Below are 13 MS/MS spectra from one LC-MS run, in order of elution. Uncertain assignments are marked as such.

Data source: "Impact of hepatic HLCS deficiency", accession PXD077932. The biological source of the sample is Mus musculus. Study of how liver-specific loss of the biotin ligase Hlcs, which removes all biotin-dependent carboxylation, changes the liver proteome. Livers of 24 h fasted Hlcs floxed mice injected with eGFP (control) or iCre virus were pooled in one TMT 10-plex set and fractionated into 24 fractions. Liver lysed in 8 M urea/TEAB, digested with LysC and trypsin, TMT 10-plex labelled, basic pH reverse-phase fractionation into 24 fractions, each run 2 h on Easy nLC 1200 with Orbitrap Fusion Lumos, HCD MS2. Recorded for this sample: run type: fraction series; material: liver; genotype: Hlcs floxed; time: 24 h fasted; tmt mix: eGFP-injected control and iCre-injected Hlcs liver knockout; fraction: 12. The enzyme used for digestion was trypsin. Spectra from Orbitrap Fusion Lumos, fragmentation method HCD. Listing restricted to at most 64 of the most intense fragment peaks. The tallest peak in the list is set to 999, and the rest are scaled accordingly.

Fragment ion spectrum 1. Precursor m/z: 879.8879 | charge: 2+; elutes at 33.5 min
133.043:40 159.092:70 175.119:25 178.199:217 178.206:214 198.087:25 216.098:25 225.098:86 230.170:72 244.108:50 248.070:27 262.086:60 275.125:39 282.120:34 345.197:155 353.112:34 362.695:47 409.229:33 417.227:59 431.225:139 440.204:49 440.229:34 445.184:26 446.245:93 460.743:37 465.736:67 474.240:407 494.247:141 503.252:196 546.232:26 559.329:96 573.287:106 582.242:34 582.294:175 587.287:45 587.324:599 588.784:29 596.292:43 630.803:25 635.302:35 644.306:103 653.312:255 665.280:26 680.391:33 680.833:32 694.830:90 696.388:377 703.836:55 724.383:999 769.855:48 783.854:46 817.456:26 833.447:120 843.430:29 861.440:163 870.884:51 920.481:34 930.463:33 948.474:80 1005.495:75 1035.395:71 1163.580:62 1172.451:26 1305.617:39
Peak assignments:
353.112	y3 +C(cam)SS
1035.395	y9
1172.451	y10 +H
345.197	b1 +(tmt)-D
474.240	b2 +E
587.324	b3 +L
724.383	b4 +H
861.440	b5 +H
948.474	b6 +S
1005.495	b7 +G
503.252	b7(2+)
596.292	b8(2+) +W
1305.617	b9 +N
653.312	b9(2+)
703.836	b10(2+) +T
783.854	b11(2+) +C(cam)
843.430	b5-H2O
930.463	b6-H2O
465.736	b6-H2O(2+)
494.247	b7-H2O(2+)
587.287	b8-H2O(2+)
644.306	b9-H2O(2+)
694.830	b10-H2O(2+)
446.245	a2
559.329	a3
696.388	a4
833.447	a5
920.481	a6
870.884	precursor-H2O(2+)
198.087	internal NT-H2O
216.098	internal NT
225.098	internal HS
244.108	internal GW
248.070	internal C(cam)S
262.086	internal TC(cam)
275.125	internal HH
282.120	internal HSG
445.184	internal SGWN
133.043	imm C(cam)
159.092	imm W
230.170	intact tag
Call: (tmt)-DELHHSGWNTC(cam)SS (prob. 0.99)
Modified residues: a TMT 6/10/11-plex tag on the N-terminus and carbamidomethylation on C11
Share of listed intensity explained: 77%
Termini: one end was not made by the enzyme
Order taken from the database: none

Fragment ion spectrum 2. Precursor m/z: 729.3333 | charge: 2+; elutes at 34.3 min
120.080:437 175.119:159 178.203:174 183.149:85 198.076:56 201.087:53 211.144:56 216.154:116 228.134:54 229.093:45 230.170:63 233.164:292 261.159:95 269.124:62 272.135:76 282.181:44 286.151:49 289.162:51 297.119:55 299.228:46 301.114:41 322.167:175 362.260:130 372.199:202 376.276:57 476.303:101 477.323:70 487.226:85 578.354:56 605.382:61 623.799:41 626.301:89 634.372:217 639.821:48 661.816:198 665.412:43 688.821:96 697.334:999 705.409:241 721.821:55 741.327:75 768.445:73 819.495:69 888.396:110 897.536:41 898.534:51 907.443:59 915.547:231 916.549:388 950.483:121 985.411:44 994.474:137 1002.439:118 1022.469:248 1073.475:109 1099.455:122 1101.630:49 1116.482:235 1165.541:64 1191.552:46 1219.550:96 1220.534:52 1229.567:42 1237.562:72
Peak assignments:
175.119	y1 +R
289.162	y2 +N
261.159	b2 +FL
907.443	b7
1022.469	b8 +D
272.135	y2-NH3
372.199	y3-CH4SO
487.226	y4-CH4SO
1219.550	b10-CH4SO
233.164	a2
994.474	a8
697.334	precursor-CH4SO(2+)
120.080	imm F
Call: FLNNFDRDM(ox)NR (prob. 0.60)

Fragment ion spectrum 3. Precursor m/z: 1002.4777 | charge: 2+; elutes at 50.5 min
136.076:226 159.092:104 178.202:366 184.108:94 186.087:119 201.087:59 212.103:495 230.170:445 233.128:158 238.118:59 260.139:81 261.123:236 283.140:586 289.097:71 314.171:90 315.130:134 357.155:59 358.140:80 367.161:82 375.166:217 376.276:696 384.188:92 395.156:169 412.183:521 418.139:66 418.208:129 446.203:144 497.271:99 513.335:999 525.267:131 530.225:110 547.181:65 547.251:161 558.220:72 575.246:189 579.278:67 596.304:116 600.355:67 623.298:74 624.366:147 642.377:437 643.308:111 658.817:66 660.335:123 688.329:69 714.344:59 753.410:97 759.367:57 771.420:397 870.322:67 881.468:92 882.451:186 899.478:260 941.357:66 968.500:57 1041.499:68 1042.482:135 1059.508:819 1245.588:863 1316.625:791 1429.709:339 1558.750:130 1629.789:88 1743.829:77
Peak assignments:
376.276	y1 +K(tmt)
513.335	y2 +H
642.377	y3 +E
771.420	y4 +E
899.478	y5 +Q
1059.508	y6 +C(cam)
1245.588	y7 +W
623.298	y7(2+)
1316.625	y8 +A
658.817	y8(2+)
1429.709	y9 +L
1558.750	y10 +E
1629.789	y11 +A
1743.829	y12 +N
261.123	b2 +YP
375.166	b3 +N
446.203	b4 +A
575.246	b5 +E
688.329	b6 +L
759.367	b7 +A
624.366	y3-H2O
753.410	y4-H2O
881.468	y5-H2O
882.451	y5-NH3
1041.499	y6-H2O
1042.482	y6-NH3
357.155	b3-H2O
358.140	b3-NH3
558.220	b5-NH3
233.128	a2
418.208	a4
547.251	a5
660.335	a6
184.108	internal PN-CO
186.087	internal NA
201.087	internal AE
212.103	internal PN
283.140	internal PNA
289.097	internal C(cam)Q
314.171	internal AEL
315.130	internal NAE
412.183	internal PNAE
418.139	internal C(cam)QE
525.267	internal PNAEL
547.181	internal C(cam)QEE
596.304	internal PNAELA
136.076	imm Y
159.092	imm W
230.170	intact tag
Call: YPNAELAWC(cam)QEEHK(tmt) (prob. 0.99)
Modified residues: carbamidomethylation on C9 and a TMT 6/10/11-plex tag on K14
Share of listed intensity explained: 88%
From protein: 2-oxoglutarate dehydrogenase complex component E1 (Ogdh, Q60597)
Residues: 948-961
Order taken from the database: Y1-P2

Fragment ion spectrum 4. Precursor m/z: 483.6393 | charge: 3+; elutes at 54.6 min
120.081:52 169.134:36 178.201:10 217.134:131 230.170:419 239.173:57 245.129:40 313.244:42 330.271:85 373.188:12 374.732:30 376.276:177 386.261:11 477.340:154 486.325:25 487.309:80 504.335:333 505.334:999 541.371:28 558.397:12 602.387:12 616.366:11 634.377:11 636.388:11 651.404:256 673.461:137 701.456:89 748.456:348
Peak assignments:
376.276	y1 +K(tmt)
504.335	y2 +Q
651.404	y3 +F
748.456	y4 +P
374.732	y4(2+)
505.334	b2 +K(tmt)F
602.387	b3 +P
701.456	b4 +V
486.325	y2-H2O
487.309	y2-NH3
634.377	y3-NH3
330.271	a1
477.340	a2
673.461	a4
217.134	internal FP-CO
245.129	internal FP
373.188	internal PFQ
120.081	imm F
230.170	intact tag
Call: K(tmt)FPVPFQK(tmt) (prob. 0.65); or (tmt)-KFPVPFQK(tmt) (prob. 0.30)

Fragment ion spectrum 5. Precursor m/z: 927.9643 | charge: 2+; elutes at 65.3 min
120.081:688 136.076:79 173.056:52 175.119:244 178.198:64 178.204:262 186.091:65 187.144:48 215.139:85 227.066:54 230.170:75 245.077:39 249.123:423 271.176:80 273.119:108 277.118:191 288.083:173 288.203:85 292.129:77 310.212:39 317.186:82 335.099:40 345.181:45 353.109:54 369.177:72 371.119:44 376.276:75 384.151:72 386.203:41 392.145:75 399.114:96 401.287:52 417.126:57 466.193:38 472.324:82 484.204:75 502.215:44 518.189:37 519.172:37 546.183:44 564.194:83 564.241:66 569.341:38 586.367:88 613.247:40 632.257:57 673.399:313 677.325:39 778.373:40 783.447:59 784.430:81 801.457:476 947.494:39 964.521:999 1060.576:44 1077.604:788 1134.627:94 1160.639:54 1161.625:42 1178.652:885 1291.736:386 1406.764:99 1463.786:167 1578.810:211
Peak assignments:
175.119	y1 +R
288.203	y2 +L
401.287	y3 +I
472.324	y4 +A
586.367	y5 +N
673.399	y6 +S
801.457	y7 +Q
964.521	y8 +Y
1077.604	y9 +L
1178.652	y10 +T
1291.736	y11 +L
1406.764	y12 +D
1463.786	y13 +G
1578.810	y14 +D
277.118	b2 +FE
392.145	b3 +D
564.194	b5 +GD
271.176	y2-NH3
569.341	y5-NH3
783.447	y7-H2O
784.430	y7-NH3
947.494	y8-NH3
1060.576	y9-NH3
1160.639	y10-H2O
1161.625	y10-NH3
546.183	b5-H2O
249.123	a2
173.056	internal DG
187.144	internal LT-CO
215.139	internal LT
227.066	internal ED-H2O
245.077	internal ED
273.119	internal SNA
288.083	internal DGD
292.129	internal YQ
386.203	internal SNAI
417.126	internal EDGD
120.081	imm F
136.076	imm Y
Call: FEDGDLTLYQSNAILR (prob. 0.99)
Modified residues: none
Share of listed intensity explained: 82%
Order taken from the database: F1-E2

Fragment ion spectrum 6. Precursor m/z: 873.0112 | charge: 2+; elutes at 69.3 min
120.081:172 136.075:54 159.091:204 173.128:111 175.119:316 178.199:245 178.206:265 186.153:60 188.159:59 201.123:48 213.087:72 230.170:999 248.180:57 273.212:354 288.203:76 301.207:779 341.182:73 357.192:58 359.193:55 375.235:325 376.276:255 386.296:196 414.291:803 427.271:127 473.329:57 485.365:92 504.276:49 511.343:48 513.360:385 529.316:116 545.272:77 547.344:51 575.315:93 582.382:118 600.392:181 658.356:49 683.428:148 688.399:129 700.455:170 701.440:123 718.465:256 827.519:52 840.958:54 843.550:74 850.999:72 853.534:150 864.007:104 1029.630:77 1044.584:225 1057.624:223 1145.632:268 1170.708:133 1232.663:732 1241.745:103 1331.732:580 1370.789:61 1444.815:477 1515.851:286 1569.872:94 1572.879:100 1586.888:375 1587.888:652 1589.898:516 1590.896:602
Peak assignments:
175.119	y1 +R
288.203	y2 +I
375.235	y3 +S
504.276	y4 +E
575.315	y5 +A
688.399	y6 +L
1044.584	y8 +K(ac)W
1145.632	y9 +T
1232.663	y10 +S
1331.732	y11 +V
1444.815	y12 +L
301.207	b1 +(tmt)-A
414.291	b2 +L
513.360	b3 +V
600.392	b4 +S
701.440	b5 +T
1057.624	b7 +K(ac)W
529.316	b7(2+)
1170.708	b8 +L
1241.745	b9 +A
1370.789	b10 +E
582.382	b4-H2O
683.428	b5-H2O
853.534	b6-H2O
427.271	b6-H2O(2+)
273.212	a1
386.296	a2
485.365	a3
1029.630	a7
864.007	precursor-H2O(2+)
173.128	internal SI-CO
201.123	internal SI
341.182	internal STK(ac)-H2O
357.192	internal K(ac)W
359.193	internal STK(ac)
545.272	internal STK(ac)W
159.091	imm W
230.170	intact tag
Call: (tmt)-ALVSTK(ac)WLAESIR (prob. 0.90)
Modified residues: a TMT 6/10/11-plex tag on the N-terminus and acetylation on K6
Share of listed intensity explained: 66%
From protein: Thiosulfate sulfurtransferase (Tst, P52196)
Residues: 9-21
Order taken from the database: K6-W7

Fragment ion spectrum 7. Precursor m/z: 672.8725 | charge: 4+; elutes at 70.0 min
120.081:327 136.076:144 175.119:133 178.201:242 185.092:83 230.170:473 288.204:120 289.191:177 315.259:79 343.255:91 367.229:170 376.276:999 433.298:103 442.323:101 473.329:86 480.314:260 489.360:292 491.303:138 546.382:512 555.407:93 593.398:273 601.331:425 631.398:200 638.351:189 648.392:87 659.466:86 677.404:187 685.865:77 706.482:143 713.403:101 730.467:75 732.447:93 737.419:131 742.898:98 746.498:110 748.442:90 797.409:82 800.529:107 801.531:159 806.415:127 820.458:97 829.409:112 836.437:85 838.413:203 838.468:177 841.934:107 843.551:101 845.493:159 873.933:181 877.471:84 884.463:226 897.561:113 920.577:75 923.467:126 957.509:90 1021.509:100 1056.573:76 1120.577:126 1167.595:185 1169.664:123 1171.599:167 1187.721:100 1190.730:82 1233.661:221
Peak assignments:
376.276	y1 +K(tmt)
489.360	y2 +L
546.382	y3 +G
659.466	y4 +L
746.498	y5 +S
843.551	y6 +P
1021.509	b7
1120.577	b8 +V
1233.661	b9 +L
685.865	b10(2+) +H
838.413	b12(2+) +SW(diox)
873.933	b13(2+) +A
923.467	b14(2+) +V
957.509	b7-CH4SO
1056.573	b8-CH4SO
1169.664	b9-CH4SO
829.409	b12-H2O(2+)
230.170	intact tag
Call: (tmt)-M(ox)LISSEDVLHSW(diox)AVPSLGLK(tmt) (prob. 0.85)
Modified residues: a TMT 6/10/11-plex tag on the N-terminus, oxidation on M1, dioxidation on W12 and a TMT 6/10/11-plex tag on K20
Share of listed intensity explained: 38%
Order taken from the database: M1-D7, S11-W12

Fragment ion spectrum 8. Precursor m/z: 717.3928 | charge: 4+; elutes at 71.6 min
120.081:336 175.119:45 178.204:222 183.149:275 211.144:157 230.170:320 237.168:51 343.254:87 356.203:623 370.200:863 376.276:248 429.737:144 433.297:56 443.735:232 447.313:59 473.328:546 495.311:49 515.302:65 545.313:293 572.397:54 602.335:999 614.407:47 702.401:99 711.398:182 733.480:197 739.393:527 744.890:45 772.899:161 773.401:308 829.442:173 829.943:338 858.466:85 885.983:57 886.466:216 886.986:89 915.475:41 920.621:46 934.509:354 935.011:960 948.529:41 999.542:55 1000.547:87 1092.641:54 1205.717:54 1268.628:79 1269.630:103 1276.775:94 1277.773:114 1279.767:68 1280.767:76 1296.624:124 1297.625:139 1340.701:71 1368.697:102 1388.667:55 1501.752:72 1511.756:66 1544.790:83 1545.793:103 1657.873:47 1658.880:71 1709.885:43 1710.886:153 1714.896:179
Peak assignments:
376.276	y1 +K(tmt)
473.328	y2 +P
237.168	y2(2+)
572.397	y3 +V
948.529	y6 +PQE(na)
1340.701	y10
1544.790	y12 +GF
772.899	y12(2+)
1657.873	y13 +L
829.442	y13(2+)
885.983	y14(2+) +I
934.509	y15(2+) +P
343.254	b1 +(tmt)-L
545.313	b3 +SD
602.335	b4 +G
739.393	b5 +H
370.200	b5(2+)
886.466	b6 +F
443.735	b6(2+)
999.542	b7 +I
711.398	a5
858.466	a6
183.149	internal IP-CO
211.144	internal IP
120.081	imm F
230.170	intact tag
829.943	y13(2+) iso1
1545.793	y12 iso1
1658.880	y13 iso1
Call: (tmt)-LSDGHFIPILGFGTYAPQEVPK(tmt) + a sodium ion in place of a proton (+21.982 Da) (site open) (prob. 0.90)
From protein: Estradiol 17 beta-dehydrogenase 5 (Akr1c6, P70694)
Residues: 10-31

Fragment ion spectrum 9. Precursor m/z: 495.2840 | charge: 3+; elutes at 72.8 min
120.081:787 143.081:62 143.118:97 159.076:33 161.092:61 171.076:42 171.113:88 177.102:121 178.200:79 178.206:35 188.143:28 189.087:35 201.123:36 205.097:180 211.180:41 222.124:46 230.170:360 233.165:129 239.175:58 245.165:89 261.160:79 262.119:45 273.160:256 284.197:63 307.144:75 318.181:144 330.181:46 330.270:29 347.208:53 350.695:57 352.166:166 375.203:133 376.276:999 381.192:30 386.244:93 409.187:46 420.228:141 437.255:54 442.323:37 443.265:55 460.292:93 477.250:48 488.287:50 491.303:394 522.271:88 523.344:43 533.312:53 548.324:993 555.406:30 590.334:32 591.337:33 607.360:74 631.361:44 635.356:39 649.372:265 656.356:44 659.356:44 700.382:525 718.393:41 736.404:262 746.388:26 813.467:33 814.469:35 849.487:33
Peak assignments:
376.276	y1 +K(tmt)
491.303	y2 +D
548.324	y3 +G
649.372	y4 +T
736.404	y5 +S
849.487	y6 +L
171.113	b2 +LG
284.197	b3 +I
488.287	b5 +FG
635.356	b6 +F
631.361	y4-H2O
718.393	y5-H2O
143.118	a2
460.292	a5
607.360	a6
159.076	internal TG
161.092	internal ST-CO
171.076	internal ST-H2O
177.102	internal FG-CO
189.087	internal ST
201.123	internal LS
205.097	internal FG
233.165	internal IF-CO
261.160	internal IF
318.181	internal GIF
352.166	internal FGF
375.203	internal GIFG
120.081	imm F
230.170	intact tag
Call: LGIFGFLSTGDK(tmt) (prob. 0.99)
Modified residues: a TMT 6/10/11-plex tag on K12
Share of listed intensity explained: 70%
Order taken from the database: L1-G2, F4-G5

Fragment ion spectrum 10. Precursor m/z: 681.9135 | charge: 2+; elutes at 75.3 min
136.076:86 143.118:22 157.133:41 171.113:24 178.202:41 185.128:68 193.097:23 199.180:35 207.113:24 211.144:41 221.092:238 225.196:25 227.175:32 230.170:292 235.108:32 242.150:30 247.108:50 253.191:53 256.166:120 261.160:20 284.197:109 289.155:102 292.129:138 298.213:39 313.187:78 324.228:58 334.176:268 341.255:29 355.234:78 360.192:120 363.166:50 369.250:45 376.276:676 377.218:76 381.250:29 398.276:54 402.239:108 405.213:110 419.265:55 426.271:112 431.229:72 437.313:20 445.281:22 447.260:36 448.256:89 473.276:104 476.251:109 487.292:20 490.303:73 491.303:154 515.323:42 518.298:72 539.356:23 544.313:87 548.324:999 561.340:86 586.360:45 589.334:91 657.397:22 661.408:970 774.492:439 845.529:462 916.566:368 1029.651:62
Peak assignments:
376.276	y1 +K(tmt)
491.303	y2 +D
548.324	y3 +G
661.408	y4 +L
774.492	y5 +I
845.529	y6 +A
916.566	y7 +A
1029.651	y8 +L
221.092	b2 +YG
334.176	b3 +L
447.260	b4 +L
518.298	b5 +A
589.334	b6 +A
193.097	a2
419.265	a4
490.303	a5
561.340	a6
143.118	internal GL-CO
157.133	internal LA-CO
171.113	internal GL
185.128	internal LA
199.180	internal LL-CO
227.175	internal LL
256.166	internal LAA
284.197	internal GLL
298.213	internal LLA
355.234	internal GLLA
369.250	internal LLAA
136.076	imm Y
230.170	intact tag
Call: YGLLAAILGDK(tmt) (prob. 0.99)
Modified residues: a TMT 6/10/11-plex tag on K11
Share of listed intensity explained: 75%
From protein: NADH dehydrogenase [ubiquinone] 1 alpha subcomplex subunit 10, mitochondrial (Ndufa10, Q99LC3)
Residues: 38-48
Order taken from the database: Y1-G2

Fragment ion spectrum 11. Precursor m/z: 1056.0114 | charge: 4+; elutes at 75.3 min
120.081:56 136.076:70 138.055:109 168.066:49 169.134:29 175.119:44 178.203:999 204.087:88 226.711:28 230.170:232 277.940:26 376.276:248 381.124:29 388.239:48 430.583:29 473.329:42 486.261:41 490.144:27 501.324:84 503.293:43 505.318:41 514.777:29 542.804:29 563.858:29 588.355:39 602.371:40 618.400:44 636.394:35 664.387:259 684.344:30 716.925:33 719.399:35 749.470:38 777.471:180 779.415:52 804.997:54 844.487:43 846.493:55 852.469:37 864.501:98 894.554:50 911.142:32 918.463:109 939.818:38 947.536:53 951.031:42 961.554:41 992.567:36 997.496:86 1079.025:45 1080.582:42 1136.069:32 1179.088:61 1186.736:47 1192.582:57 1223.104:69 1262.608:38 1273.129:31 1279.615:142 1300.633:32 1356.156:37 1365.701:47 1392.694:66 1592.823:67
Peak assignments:
175.119	y1 +R
503.293	y5
918.463	y9
1192.582	y11 +HH
1279.615	y12 +S
1392.694	y13 +L
1592.823	y15 +SL
997.496	y19(2+)
1079.025	y20(2+) +Y
1179.088	y22(2+) +SL
1273.129	y24(2+) +TS
388.239	b2 +(tmt)-AS
501.324	b3 +L
664.387	b4 +Y
777.471	b5 +L
864.501	b6 +S
1080.582	b8 +TN(deam)
846.493	b6-H2O
947.536	b7-H2O
473.329	a3
636.394	a4
381.124	internal YGC(cam)
136.076	imm Y
230.170	intact tag
Call: (tmt)-ASLYLSTN(deam)NGNM(ox)YTSSLYGC(cam)LASLLSHHSAQELAGSR via the M+1 peak (prob. 0.45); or (tmt)-ASLYLSTNN(deam)GNM(ox)YTSSLYGC(cam)LASLLSHHSAQELAGSR via the M+1 peak (prob. 0.30); or (tmt)-ASLYLSTNNGN(deam)M(ox)YTSSLYGC(cam)LASLLSHHSAQELAGSR via the M+1 peak (prob. 0.10)
From protein: Hydroxymethylglutaryl-CoA synthase, mitochondrial (Hmgcs2, P54869)
Residues: 370-406

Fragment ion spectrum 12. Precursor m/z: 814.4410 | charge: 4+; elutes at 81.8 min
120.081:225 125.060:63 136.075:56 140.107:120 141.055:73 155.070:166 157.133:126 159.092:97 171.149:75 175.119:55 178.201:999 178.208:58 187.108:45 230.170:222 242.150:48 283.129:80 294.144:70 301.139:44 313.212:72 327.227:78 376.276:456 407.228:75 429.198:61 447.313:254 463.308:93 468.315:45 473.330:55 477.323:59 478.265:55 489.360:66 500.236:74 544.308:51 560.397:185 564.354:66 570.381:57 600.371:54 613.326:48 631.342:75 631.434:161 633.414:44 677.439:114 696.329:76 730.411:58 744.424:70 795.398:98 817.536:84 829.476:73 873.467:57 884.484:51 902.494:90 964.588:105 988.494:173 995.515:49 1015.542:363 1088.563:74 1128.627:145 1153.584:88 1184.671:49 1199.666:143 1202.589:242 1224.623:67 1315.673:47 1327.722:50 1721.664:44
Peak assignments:
376.276	y1 +K(tmt)
447.313	y2 +A
560.397	y3 +I
631.434	y4 +A
817.536	y6 +SV
544.308	b3 +(tmt)-AGW
631.342	b4 +S
744.424	b5 +L
873.467	b6 +E
988.494	b7 +D
1202.589	b9 +VD
1315.673	b10 +L
613.326	b4-H2O
120.081	imm F
136.075	imm Y
159.092	imm W
230.170	intact tag
Call: (tmt)-AGWSLEDVDLFEINEAYAALSVAIAK(tmt) via the M+1 peak (prob. 0.90)
Modified residues: a TMT 6/10/11-plex tag on the N-terminus and a TMT 6/10/11-plex tag on K26
Share of listed intensity explained: 35%
From protein: Acetyl-Coenzyme A acetyltransferase 3 (Acat3, Q80X81)
Residues: 308-333
Order taken from the database: A1-W3, V8-D9, F11-L20, S21-V22

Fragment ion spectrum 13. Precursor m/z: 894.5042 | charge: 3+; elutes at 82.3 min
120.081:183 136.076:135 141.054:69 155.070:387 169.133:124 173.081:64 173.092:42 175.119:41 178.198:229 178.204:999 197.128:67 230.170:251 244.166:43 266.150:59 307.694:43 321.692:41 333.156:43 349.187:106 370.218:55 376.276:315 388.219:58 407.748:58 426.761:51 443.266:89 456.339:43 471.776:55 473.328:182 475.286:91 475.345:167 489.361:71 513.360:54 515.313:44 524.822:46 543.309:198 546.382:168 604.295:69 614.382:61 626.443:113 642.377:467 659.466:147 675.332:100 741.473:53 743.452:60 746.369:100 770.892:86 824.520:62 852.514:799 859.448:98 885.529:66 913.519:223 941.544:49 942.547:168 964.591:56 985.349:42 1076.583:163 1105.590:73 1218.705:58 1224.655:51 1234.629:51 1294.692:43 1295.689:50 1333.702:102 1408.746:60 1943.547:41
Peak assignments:
376.276	y1 +K(tmt)
475.345	y2 +V
546.382	y3 +A
659.466	y4 +L
456.339	b2 +(tmt)-II
513.360	b3 +G
626.443	b4 +I
741.473	b5 +N(deam)
913.519	b7 +GD
1076.583	b8 +Y
1294.692	b10 +FA
885.529	a7
333.156	internal FAN
120.081	imm F
136.076	imm Y
230.170	intact tag
1295.689	b10 iso1
Call: (tmt)-IIGIN(deam)GDYFANMVVDAVLAVK(tmt) (prob. 0.99)
Modified residues: a TMT 6/10/11-plex tag on the N-terminus, deamidation on N5 and a TMT 6/10/11-plex tag on K21
Share of listed intensity explained: 27%
From protein: T-complex protein 1 subunit alpha (Tcp1, P11983)
Residues: 160-180
Order taken from the database: I1-I2, G6-D7, F9-A10, N11-V17